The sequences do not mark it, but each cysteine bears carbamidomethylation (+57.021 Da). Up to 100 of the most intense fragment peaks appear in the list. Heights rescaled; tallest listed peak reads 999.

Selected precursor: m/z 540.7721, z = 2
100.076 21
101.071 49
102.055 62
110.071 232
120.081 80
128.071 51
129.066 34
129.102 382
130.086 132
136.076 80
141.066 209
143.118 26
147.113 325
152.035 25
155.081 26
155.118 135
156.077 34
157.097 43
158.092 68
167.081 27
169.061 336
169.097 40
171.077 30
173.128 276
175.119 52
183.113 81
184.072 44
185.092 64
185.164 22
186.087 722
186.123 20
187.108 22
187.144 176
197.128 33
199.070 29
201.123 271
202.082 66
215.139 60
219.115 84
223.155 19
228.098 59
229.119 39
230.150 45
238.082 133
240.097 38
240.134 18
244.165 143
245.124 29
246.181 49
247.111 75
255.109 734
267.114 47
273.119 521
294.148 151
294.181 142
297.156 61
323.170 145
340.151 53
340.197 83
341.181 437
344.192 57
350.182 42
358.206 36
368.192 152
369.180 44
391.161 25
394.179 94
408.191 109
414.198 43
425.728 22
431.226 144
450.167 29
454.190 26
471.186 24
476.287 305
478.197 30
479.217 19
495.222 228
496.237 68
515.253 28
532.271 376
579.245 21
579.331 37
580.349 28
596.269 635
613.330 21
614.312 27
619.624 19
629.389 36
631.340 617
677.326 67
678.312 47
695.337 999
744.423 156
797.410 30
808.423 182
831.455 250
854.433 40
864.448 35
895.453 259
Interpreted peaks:
* 147.113 = y1 +K
* 294.148 = y2 +M(ox)
* 408.191 = y3 +N
* 495.222 = y4 +S
* 596.269 = y5 +T
* 695.337 = y6 +V
* 808.423 = y7 +I
* 895.453 = y8 +S
* 186.087 = b2 +AN
* 273.119 = b3 +S
* 129.102 = y1-H2O
* 130.086 = y1-NH3
* 230.150 = y2-CH4SO
* 344.192 = y3-CH4SO
* 391.161 = y3-NH3
* 431.226 = y4-CH4SO
* 478.197 = y4-NH3
* 532.271 = y5-CH4SO
* 579.245 = y5-NH3
* 631.340 = y6-CH4SO
* 677.326 = y6-H2O
* 678.312 = y6-NH3
* 744.423 = y7-CH4SO
* 831.455 = y8-CH4SO
* 169.061 = b2-NH3
* 255.109 = b3-H2O
* 368.192 = b4-H2O
* 369.180 = b4-NH3
* 158.092 = a2
* 245.124 = a3
* 173.128 = internal SI-CO
* 183.113 = internal SI-H2O
* 184.072 = internal NS-H2O
* 201.123 = internal SI
* 202.082 = internal NS
* 450.167 = internal TSNM(ox)
Peptide matches:
* ANSIVTSNM(ox)K | 99%
PTMs: oxidation on M9 | Calculated mass: 1079.5281 Da | Precursor error: +1.4 ppm | Matched intensity: 67% | Backbone bonds with an ion: 8 of 9 | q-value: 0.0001 | Taxon: Danio rerio

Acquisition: Source species: Danio rerio. Conditions of this sample: material: larval heads. Proteins were cut into peptides with trypsin. The instrument in this experiment was Q Exactive. Charge deconvolution was applied to those fragments whose charge was readable.